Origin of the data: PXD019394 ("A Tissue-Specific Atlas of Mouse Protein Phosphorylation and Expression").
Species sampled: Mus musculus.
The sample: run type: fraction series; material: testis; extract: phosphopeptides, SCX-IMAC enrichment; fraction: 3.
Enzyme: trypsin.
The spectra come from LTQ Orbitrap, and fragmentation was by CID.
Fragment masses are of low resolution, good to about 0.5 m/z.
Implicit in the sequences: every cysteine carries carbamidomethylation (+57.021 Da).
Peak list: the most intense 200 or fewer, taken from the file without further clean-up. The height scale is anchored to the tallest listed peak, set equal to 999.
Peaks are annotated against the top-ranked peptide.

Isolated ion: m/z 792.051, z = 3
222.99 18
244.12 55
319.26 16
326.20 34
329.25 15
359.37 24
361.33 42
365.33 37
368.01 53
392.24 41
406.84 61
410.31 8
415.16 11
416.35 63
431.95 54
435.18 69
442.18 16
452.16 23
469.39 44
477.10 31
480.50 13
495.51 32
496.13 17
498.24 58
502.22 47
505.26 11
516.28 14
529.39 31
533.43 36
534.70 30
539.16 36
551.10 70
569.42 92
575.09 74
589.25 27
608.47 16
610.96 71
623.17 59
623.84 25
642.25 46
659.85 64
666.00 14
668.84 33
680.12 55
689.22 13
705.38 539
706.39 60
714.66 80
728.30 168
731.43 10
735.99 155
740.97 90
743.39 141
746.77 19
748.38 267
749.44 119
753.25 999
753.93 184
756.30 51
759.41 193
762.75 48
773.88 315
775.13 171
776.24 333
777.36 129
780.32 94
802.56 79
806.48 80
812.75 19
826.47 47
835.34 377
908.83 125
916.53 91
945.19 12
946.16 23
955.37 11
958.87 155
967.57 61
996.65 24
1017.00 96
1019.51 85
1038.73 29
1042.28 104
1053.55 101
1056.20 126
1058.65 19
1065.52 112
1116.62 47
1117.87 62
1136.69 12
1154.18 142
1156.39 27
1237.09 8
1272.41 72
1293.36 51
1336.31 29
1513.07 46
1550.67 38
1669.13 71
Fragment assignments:
244.12 → y2
705.38 → y7
806.48 → y8
610.96 → y12++
773.88 → y15++
1053.55 → b10
1154.18 → b11
728.30 → b14++
835.34 → b16++
326.20 → y3-NH3
955.37 → b10-H3PO4
1550.67 → b15-H2O
735.99 → b15-H3PO4++
958.87 → b19-H2O++
967.57 → b20-H3PO4++
776.24 → b15-H2O++ or b15-NH3++
1065.52 → y21++ or b22-H3PO4++
759.41 → parent-H3PO4+++
706.39 → y7 isotope
Call: [+42.0106]-SDGAAEKQS[+79.9663]GTPGFLTPPAPVPK
Assignment confidence: low, 45%
Not ruled out: [+42.0106]-SDGAAEKQSGT[+79.9663]PGFLTPPAPVPK (very low, 30%); [+42.0106]-S[+79.9663]DGAAEKQSGTPGFLTPPAPVPK (very low, 25%)
These differ only in where the modification sits.